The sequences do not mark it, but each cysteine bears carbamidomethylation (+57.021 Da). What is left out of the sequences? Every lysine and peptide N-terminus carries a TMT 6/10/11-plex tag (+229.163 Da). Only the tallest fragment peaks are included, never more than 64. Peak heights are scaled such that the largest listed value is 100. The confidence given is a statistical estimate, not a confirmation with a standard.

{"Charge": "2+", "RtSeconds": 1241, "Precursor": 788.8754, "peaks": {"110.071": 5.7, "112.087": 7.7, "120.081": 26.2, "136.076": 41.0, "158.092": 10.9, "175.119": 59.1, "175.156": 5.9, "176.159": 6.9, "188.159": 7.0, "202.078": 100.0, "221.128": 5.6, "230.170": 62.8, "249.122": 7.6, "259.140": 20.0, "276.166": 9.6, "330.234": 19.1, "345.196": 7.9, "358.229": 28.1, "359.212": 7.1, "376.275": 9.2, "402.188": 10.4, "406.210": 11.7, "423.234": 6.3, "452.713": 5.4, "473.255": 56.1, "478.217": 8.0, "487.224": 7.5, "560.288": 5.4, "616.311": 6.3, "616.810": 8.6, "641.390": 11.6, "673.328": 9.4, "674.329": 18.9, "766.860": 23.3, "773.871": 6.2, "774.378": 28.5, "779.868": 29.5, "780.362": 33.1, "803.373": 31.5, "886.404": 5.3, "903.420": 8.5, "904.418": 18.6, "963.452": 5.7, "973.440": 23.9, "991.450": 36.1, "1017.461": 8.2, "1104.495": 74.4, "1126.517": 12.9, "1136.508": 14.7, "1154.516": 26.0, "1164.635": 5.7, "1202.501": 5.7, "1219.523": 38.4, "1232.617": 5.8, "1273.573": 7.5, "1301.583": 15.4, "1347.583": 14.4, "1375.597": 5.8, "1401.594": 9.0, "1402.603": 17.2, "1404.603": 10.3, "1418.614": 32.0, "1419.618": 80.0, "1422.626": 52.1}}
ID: QDSNETSYFTR - 99%
Chemical formula: C64[13C]4H102N17[15N]O25
Calculated mass: 1575.7368 Da
Precursor error: -0.4 ppm
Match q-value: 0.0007
Neutral mass: 1575.736 Da
Order not fixed by the main ion series: none
Assignments:
- y1, 175.119
- y2, 276.166
- y3, 423.234
- y5, 673.328
- y6, 774.378
- y7, 903.420
- y8, 1017.461
- y9, 1104.495
- y10, 1219.523
- b1, 358.229
- b2, 473.255
- b3, 560.288
- b4, 674.329
- b5, 803.373
- b6, 904.418
- b7, 991.450
- b8, 1154.516
- b9, 1301.583
- y1-NH3, 158.092
- y2-NH3, 259.140
- y3-NH3, 406.210
- y10-NH3, 1202.501
- b6-H2O, 886.404
- b7-H2O, 973.440
- b8-H2O, 1136.508
- a1, 330.234
- a7, 963.452
- a8, 1126.517
- p-H2O^2, 779.868
- p-NH3^2, 780.362
- int(FT-CO), 221.128
- int(FT), 249.122
- Imm-R-NH3, 112.087
- Imm-F, 120.081
- Imm-Y, 136.076
- cleaved tag, 230.170

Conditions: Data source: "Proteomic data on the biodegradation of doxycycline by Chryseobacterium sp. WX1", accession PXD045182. Sample: Chryseobacterium sp. P567. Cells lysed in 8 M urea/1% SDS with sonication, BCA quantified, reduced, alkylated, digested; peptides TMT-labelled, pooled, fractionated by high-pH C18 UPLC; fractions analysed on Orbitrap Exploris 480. Recorded for this sample: strain: WX1; material: cells; time: 24 h; medium: doxycycline degradation medium. The proteins underwent trypsin digestion. Mass spectrometer: Orbitrap Exploris 480. Fragmentation method: HCD.